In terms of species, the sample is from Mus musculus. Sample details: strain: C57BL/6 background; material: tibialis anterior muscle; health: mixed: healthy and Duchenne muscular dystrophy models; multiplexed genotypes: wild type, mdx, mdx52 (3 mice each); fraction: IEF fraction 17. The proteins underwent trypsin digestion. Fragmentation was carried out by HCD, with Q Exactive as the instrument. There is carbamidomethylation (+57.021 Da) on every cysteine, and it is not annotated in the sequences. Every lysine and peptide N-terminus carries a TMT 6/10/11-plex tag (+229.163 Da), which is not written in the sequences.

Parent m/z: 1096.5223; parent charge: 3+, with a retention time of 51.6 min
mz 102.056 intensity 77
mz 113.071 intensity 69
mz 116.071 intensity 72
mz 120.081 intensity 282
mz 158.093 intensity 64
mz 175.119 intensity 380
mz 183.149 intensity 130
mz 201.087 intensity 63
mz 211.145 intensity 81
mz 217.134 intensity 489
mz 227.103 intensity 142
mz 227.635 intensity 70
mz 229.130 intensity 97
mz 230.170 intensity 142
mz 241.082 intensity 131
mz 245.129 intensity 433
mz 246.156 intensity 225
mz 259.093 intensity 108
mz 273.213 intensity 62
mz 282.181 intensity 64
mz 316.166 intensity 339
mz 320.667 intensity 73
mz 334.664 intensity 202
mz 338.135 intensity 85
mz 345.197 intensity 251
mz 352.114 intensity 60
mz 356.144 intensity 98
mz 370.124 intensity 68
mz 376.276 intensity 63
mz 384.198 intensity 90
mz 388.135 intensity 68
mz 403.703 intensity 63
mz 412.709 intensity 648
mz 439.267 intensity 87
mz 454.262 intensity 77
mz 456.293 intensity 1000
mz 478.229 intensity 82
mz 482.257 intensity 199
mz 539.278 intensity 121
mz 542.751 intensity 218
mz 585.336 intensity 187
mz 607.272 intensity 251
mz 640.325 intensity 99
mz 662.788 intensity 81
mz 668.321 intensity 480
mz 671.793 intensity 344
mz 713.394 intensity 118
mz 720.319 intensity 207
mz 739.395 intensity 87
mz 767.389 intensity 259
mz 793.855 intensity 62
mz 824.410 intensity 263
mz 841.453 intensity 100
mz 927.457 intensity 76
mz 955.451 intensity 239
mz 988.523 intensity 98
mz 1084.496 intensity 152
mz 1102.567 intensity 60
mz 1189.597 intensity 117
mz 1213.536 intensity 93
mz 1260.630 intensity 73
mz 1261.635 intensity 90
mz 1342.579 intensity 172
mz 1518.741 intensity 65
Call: DHGEVGMEEEPFALGAEASNFQQEPIAR (99%)
Modifications: only the fixed ones; Elemental formula: C139[13C]4H216N37[15N]O49S; Calculated mass: 3286.5404 Da; Share of listed intensity explained: 95%; Cleavages seen: 22 of 27; Species: Mus musculus; Observed mass: 3286.545 Da; Order not shown by the fragments: A13-E17, P25-I26
Identified fragments: immonium E (102.06), immonium F (120.08), y_1-NH3 (158.09), y_1 (175.12), internal-PI-CO (183.15), internal-AE (201.09), internal-PI (211.15), internal-PF-CO (217.13), internal-EP (227.10), y_2-NH3 (229.13), cleaved tag (230.17), internal-EE-H2O (241.08), internal-PF (245.13), y_2 (246.16), internal-EE (259.09), internal-PIA (282.18), internal-PFA (316.17), b_4(2+) (334.66), internal-EEP-H2O (338.14), b_1 (345.20), internal-EEP (356.14), internal-EEE-H2O (370.12), b_5(2+) (384.20), internal-EEE (388.14), b_6-H2O(2+) (403.70), b_6(2+) (412.71), y_4-NH3 (439.27), a_2 (454.26), y_4 (456.29), b_7(2+) (478.23), b_2 (482.26), b_3 (539.28), b_8(2+) (542.75), y_5 (585.34), b_9(2+) (607.27), a_4 (640.33), b_10-H2O(2+) (662.79), b_4 (668.32), b_10(2+) (671.79), y_6 (713.39), b_11(2+) (720.32), a_5 (739.40), b_5 (767.39), b_12(2+) (793.86), b_6 (824.41), y_7 (841.45), a_7 (927.46), b_7 (955.45), y_8 (988.52), b_8 (1084.50), y_9 (1102.57), y_10 (1189.60), b_9 (1213.54), y_11 (1260.63), y_11 13C (1261.64), b_10 (1342.58)